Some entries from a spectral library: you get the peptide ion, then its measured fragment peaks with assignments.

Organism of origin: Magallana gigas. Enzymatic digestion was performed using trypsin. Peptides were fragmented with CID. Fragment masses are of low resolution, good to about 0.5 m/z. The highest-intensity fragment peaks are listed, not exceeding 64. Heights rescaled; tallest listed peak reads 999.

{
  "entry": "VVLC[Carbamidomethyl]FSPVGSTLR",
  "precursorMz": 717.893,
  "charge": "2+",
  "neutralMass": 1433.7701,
  "peakList": [[274.21, 55], [359.30, 52], [389.44, 44], [472.29, 84, "b4"], [476.33, 49, "y4"], [506.36, 46], [533.33, 165, "y5"], [536.15, 88], [562.40, 124, "y10(2+)"], [585.20, 63], [591.38, 41, "a5"], [594.48, 52], [607.34, 76], [609.84, 48], [610.45, 40], [613.15, 248], [613.87, 54], [616.37, 95], [619.01, 999, "y11(2+)"], [620.53, 40], [625.59, 102], [629.53, 44], [636.84, 101], [661.13, 43], [682.52, 42], [688.49, 64, "b6-H2O"], [690.43, 42], [695.63, 50], [696.38, 46], [699.62, 184], [700.45, 206], [703.35, 40], [704.41, 40], [705.64, 237], [706.46, 113], [708.70, 340, "precursor-H2O(2+)"], [709.45, 257], [729.49, 473, "y7"], [730.47, 92, "y7 M+1"], [755.79, 57], [789.46, 67], [816.52, 474, "y8"], [817.64, 127, "y8 M+1"], [834.78, 44], [844.56, 53], [902.45, 93, "b8"], [917.48, 99], [918.79, 123], [919.64, 83], [931.57, 57, "a9"], [937.69, 57], [954.31, 42], [963.53, 461, "y9"], [964.56, 157, "y9 M+1"], [988.52, 113], [1030.53, 64], [1059.58, 67], [1065.68, 84], [1123.59, 265, "y10"], [1124.57, 101, "y10 M+1"], [1152.64, 45], [1191.60, 46], [1236.66, 110, "y11"], [1237.72, 72, "y11 M+1"]]
}
Posterior probability: 99%

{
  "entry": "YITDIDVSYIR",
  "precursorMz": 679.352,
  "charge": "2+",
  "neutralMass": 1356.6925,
  "peakList": [[249.22, 154, "a2"], [277.31, 64, "b2"], [349.27, 80], [375.28, 69], [451.33, 94, "y3"], [468.33, 112], [471.40, 153], [472.38, 122], [493.31, 63, "b4"], [496.27, 134], [533.37, 99], [538.35, 187, "y4"], [541.44, 97, "y9(2+)"], [546.11, 68], [547.28, 75], [562.54, 97], [564.58, 108], [565.55, 73], [571.61, 89], [578.34, 125, "a5"], [595.38, 110], [606.23, 155, "b5"], [622.32, 86], [634.48, 196], [635.41, 74], [637.43, 76, "y5"], [643.49, 77], [647.58, 69], [656.25, 139], [657.32, 153], [658.51, 69], [660.49, 115], [661.46, 376], [662.47, 105], [663.49, 67], [666.91, 254], [669.70, 291], [670.61, 999, "precursor-H2O(2+)"], [721.35, 69, "b6"], [752.48, 356, "y6"], [753.52, 122, "y6 M+1"], [763.45, 484], [764.44, 114], [809.54, 144], [810.54, 273], [811.51, 153], [820.46, 75, "b7"], [854.43, 102], [862.54, 508], [863.48, 156], [865.51, 135, "y7"], [896.44, 64], [909.68, 129], [918.61, 131], [935.62, 76], [980.56, 146, "y8"], [983.45, 159], [1009.55, 105], [1081.56, 686, "y9"], [1082.54, 200, "y9 M+1"], [1123.59, 68], [1130.50, 301], [1131.51, 157], [1211.62, 73]]
}
Posterior probability: 99%

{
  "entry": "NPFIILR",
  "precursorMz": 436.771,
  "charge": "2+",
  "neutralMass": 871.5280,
  "peakList": [[175.24, 30, "y1"], [185.24, 37], [186.22, 19], [195.18, 24, "b2-NH3"], [204.19, 21], [212.18, 51, "b2"], [213.22, 49], [214.23, 36], [233.27, 23], [261.28, 24], [271.29, 23, "y2-NH3"], [280.39, 104], [288.36, 51, "y2"], [294.35, 57], [323.20, 23], [329.94, 120], [331.31, 120, "a3 or y5(2+)"], [331.96, 23], [341.31, 20, "b3-H2O"], [342.33, 27, "b3-NH3"], [359.33, 73, "b3"], [361.43, 56], [379.87, 322, "y6(2+)"], [380.48, 130], [394.46, 132], [396.30, 28], [398.99, 133], [401.42, 279, "y3"], [402.39, 44, "y3 M+1"], [418.39, 72], [419.88, 381], [421.01, 21], [422.00, 26], [422.96, 35], [424.73, 21], [428.00, 999, "precursor-H2O(2+)"], [428.86, 62], [430.51, 21], [455.32, 56, "b4-NH3"], [464.37, 19], [472.35, 50, "b4"], [474.30, 40], [497.96, 23], [514.42, 184, "y4"], [515.40, 35, "y4 M+1"], [521.36, 147], [522.36, 44], [537.28, 24], [538.37, 41], [539.40, 19], [547.98, 78], [560.51, 29], [585.32, 19, "b5"], [587.35, 108], [588.35, 35], [597.90, 76], [650.41, 115], [651.43, 35], [658.41, 62], [659.48, 47], [660.46, 20], [661.50, 162, "y5"], [662.48, 47, "y5 M+1"], [721.47, 53]]
}
Posterior probability: 95%